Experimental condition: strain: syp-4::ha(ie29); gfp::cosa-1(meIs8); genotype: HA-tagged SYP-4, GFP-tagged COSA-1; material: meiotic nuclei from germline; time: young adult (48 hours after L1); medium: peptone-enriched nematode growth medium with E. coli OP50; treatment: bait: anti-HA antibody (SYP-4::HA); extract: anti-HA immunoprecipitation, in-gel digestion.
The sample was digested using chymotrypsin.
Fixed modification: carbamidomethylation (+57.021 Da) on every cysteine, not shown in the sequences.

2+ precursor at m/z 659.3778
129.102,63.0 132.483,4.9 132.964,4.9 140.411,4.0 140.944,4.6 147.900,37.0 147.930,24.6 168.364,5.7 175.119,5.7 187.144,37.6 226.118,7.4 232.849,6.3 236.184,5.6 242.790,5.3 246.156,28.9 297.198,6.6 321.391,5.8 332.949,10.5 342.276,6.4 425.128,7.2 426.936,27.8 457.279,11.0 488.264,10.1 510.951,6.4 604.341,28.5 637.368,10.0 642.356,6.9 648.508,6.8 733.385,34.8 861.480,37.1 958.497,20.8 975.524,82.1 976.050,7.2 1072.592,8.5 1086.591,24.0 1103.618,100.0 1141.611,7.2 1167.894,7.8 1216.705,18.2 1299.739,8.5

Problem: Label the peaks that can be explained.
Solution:
y1 175.119
y2 246.156
y5 604.341
y6 733.385
y7 861.480
y8 975.524
y8++ 488.264
y9 1103.618
y10 1216.705
b4 457.279
y8-NH3 958.497
y9-NH3 1086.591
a2 187.144

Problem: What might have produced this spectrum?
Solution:
1. TLKNKETKEAR	0.99

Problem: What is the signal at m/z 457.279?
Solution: Identity of m/z 457.279: b4 - the first 4 residues (TLKN), charge 1+.

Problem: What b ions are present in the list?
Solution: b4.

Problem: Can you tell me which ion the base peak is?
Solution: m/z 1103.618 represents y9, namely the last 9 residues (KNKETKEAR), charge 1+.

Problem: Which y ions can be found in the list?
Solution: y1, y2, y5, y6, y7, y8, y9 and y10.